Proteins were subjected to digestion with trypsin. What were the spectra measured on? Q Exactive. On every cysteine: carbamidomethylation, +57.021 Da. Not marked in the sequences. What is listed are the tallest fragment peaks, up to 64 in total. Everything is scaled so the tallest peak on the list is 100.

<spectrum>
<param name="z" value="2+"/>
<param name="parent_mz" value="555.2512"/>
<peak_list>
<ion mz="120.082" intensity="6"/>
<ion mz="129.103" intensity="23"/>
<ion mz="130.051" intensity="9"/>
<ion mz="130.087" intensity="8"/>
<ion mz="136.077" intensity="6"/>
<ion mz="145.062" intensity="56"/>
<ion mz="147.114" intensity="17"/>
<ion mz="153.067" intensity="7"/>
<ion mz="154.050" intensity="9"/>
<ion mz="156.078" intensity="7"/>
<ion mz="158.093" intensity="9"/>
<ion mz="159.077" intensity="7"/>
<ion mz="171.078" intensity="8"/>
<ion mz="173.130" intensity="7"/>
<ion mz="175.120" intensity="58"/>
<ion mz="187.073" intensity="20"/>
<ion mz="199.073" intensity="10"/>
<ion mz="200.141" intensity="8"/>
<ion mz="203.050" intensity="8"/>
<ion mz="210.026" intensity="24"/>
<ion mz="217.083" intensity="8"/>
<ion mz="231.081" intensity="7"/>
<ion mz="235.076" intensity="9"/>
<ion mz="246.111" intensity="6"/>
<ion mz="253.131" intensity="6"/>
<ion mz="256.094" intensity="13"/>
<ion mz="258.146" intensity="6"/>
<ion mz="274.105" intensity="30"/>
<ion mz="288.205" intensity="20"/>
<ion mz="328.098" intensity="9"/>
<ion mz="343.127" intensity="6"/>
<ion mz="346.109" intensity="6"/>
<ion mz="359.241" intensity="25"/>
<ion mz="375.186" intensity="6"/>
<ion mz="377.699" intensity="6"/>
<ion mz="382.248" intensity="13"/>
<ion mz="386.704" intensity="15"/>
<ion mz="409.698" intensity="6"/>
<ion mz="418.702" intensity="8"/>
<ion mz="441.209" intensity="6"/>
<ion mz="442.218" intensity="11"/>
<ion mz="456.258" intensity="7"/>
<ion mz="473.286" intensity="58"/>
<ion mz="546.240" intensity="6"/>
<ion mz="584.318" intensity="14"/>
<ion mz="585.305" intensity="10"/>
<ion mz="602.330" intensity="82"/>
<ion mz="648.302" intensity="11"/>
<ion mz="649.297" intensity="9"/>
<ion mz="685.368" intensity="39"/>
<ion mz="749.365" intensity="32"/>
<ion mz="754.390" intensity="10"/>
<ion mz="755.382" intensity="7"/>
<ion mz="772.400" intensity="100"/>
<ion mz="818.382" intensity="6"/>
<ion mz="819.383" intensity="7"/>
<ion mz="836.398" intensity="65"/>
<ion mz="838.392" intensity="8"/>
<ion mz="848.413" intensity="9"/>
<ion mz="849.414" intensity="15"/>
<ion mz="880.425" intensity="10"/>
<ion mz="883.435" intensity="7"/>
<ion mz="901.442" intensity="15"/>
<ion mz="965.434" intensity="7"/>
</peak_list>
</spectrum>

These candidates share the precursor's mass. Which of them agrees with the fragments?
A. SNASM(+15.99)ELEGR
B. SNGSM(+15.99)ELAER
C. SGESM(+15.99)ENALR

(C)
Matched fragment ions of the b and y series: 1 for A, 1 for B and 12 for C.

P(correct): 0.99
Fragment ions:
y1: 175.12
y2: 288.21
y3: 359.24
y4: 473.29
y5: 602.33
y6: 749.37
y6++: 375.19
y7: 836.40
y7++: 418.70
y8: 965.43
b2: 145.06
b3: 274.11
y1-NH3: 158.09
y4-NH3: 456.26
y5-H2O: 584.32
y5-NH3: 585.31
y6-CH4SO: 685.37
y7-CH4SO: 772.40
y7-H2O: 818.38
y7-CH4SO++: 386.70
y7-H2O++: 409.70
y8-CH4SO: 901.44
b3-H2O: 256.09
b4-H2O: 343.13
a3: 246.11
int GE-CO: 159.08
int GE: 187.07
int ES-H2O: 199.07
int ES: 217.08
int SM(+15.99): 235.08
y7-H2O isotope: 819.38